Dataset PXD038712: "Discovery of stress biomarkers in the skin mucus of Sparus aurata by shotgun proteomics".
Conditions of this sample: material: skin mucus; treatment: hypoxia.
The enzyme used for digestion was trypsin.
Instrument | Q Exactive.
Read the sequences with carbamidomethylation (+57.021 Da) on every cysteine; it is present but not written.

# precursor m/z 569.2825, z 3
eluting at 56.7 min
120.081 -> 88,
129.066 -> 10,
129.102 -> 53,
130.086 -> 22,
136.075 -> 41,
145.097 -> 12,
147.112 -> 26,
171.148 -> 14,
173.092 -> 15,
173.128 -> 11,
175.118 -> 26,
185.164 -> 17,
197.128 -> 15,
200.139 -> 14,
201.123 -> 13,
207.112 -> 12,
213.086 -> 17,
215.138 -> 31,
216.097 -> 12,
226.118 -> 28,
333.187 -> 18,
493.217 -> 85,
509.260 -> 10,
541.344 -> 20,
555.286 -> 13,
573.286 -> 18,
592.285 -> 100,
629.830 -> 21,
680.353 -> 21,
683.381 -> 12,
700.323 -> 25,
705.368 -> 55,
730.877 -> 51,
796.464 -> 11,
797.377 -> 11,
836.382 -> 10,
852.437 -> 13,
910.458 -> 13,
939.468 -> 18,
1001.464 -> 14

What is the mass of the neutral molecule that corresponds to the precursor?
1704.826 Da, i.e. (m/z − 1.00728) × 3.

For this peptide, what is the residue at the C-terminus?
R, that is, arginine.

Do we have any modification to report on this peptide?
No, none.

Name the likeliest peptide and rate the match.
NSKPQPDSFLVCASR (prob. 99%)

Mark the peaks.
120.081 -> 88 immonium F,
129.066 -> 10 ?,
129.102 -> 53 ?,
130.086 -> 22 ?,
136.075 -> 41 ?,
145.097 -> 12 ?,
147.112 -> 26 ?,
171.148 -> 14 ?,
173.092 -> 15 ?,
173.128 -> 11 ?,
175.118 -> 26 y1,
185.164 -> 17 ?,
197.128 -> 15 ?,
200.139 -> 14 ?,
201.123 -> 13 ?,
207.112 -> 12 ?,
213.086 -> 17 internal-PD,
215.138 -> 31 ?,
216.097 -> 12 ?,
226.118 -> 28 internal-PQ,
333.187 -> 18 y3,
493.217 -> 85 y4,
509.260 -> 10 ?,
541.344 -> 20 ?,
555.286 -> 13 b5,
573.286 -> 18 ?,
592.285 -> 100 y5,
629.830 -> 21 ?,
680.353 -> 21 ?,
683.381 -> 12 ?,
700.323 -> 25 ?,
705.368 -> 55 y6,
730.877 -> 51 ?,
796.464 -> 11 ?,
797.377 -> 11 ?,
836.382 -> 10 b8-H2O,
852.437 -> 13 y7,
910.458 -> 13 ?,
939.468 -> 18 y8,
1001.464 -> 14 b9

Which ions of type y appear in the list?
y1, y3, y4, y5, y6, y7 and y8.

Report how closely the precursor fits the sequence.
The error is +0.2 ppm, given a calculated m/z of 569.2824.

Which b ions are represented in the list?
b5 and b9.

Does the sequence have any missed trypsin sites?
No site was missed.